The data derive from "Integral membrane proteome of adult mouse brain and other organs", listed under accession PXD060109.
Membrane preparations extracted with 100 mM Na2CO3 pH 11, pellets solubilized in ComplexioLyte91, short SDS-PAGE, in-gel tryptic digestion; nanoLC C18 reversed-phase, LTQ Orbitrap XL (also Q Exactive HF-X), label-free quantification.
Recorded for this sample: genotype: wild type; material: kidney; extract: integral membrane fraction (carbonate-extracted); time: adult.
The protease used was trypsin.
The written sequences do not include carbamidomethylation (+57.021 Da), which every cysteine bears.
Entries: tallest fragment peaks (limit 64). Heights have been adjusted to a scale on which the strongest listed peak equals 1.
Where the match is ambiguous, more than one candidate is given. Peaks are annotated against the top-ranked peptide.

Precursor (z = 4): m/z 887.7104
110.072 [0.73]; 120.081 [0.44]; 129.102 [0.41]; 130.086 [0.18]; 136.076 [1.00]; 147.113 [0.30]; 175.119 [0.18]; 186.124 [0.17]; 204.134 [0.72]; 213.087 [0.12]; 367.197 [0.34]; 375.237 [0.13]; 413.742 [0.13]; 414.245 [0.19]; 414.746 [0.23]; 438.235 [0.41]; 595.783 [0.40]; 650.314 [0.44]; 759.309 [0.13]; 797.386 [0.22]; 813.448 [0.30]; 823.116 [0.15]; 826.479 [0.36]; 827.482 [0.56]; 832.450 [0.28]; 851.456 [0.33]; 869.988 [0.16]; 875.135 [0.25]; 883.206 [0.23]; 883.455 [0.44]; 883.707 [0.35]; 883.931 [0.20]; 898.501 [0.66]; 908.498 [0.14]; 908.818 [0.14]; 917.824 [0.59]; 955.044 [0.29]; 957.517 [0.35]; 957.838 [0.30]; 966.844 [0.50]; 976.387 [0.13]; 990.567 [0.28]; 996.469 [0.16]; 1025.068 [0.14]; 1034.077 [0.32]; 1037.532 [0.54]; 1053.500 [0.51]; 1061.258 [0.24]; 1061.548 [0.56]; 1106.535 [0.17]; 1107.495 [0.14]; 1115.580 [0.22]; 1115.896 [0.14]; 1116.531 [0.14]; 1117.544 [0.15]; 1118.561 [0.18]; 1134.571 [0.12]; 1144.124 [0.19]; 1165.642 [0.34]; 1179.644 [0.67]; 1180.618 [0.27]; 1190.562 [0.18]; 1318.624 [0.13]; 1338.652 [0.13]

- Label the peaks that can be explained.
  - y1, 147.113
- y2, 204.134
- y3, 367.197
- y4, 438.235
- y6, 650.314
- y7, 797.386
- y9, 996.469
- y10, 1053.500
- y11, 1190.562
- y11 2+, 595.783
- y13, 1318.624
- b18 2+, 813.448
- b19 2+, 869.988
- b20 2+, 898.501
- b21 2+, 955.044
- b22 2+, 990.567
- b23 2+, 1034.077
- b25 2+, 1144.124
- b26 2+, 1179.644
- b27 3+, 832.450
- b28 3+, 851.456
- b29 3+, 875.135
- b30 3+, 917.824
- b31 3+, 966.844
- b33 3+, 1037.532
- b35 3+, 1115.580
- b36 3+, 1134.571
- y1-H2O, 129.102
- y1-NH3, 130.086
- y2-H2O, 186.124
- b23-H2O 2+, 1025.068
- parent-H2O 4+, 883.206
- parent-NH3 4+, 883.455
- internal PD, 213.087
- imm(H), 110.072
- imm(F), 120.081
- imm(Y), 136.076
- parent-NH3 4+ isotope, 883.707

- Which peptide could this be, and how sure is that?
  (ac)-AGVGAAFRRLGALSGAGALGLASYGAHGAQFPDAYGK
Certainty: very high, 99%

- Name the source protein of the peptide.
  Transmembrane protein 256 (Tmem256, Q5F285), residues 2 to 38.

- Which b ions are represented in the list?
  b18, b19, b20, b21, b22, b23, b25, b26, b27, b28, b29, b30, b31, b33, b35 and b36.